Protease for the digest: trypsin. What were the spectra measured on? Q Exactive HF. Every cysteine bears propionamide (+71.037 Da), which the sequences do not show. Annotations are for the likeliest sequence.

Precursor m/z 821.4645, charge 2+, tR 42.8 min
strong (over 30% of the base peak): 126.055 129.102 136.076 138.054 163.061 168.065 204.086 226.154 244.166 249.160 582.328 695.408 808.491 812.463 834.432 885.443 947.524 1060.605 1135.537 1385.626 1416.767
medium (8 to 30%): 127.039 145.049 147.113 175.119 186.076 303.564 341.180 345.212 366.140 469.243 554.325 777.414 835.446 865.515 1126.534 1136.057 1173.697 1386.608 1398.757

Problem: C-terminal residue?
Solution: Lysine, symbol K.

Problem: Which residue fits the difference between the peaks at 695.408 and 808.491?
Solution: A residue mass of 113.084, that of leucine or isoleucine (L/I), matches the observed gap of 113.083.

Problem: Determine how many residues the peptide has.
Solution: Peptide length = 15 residues.

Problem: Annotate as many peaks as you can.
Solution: y1 +K 147.113, y2 +P 244.166, y3 +T 345.212, y7 777.414, y8 +G 834.432, y9 +L 947.524, y10 +L 1060.605, y11 +L 1173.697, y13 +DQ 1416.767, b2 +PK 226.154, b3 +D 341.180, b4 +Q 469.243, b5 +L 582.328, b6 +L 695.408, b7 +L 808.491, b8 +G 865.515, b13 1398.757, y1-H2O 129.102, p-H2O^2 812.463, Y immonium 136.076

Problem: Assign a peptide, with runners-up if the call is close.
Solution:
1. PKDQLLLGPTYATPK | high, 99%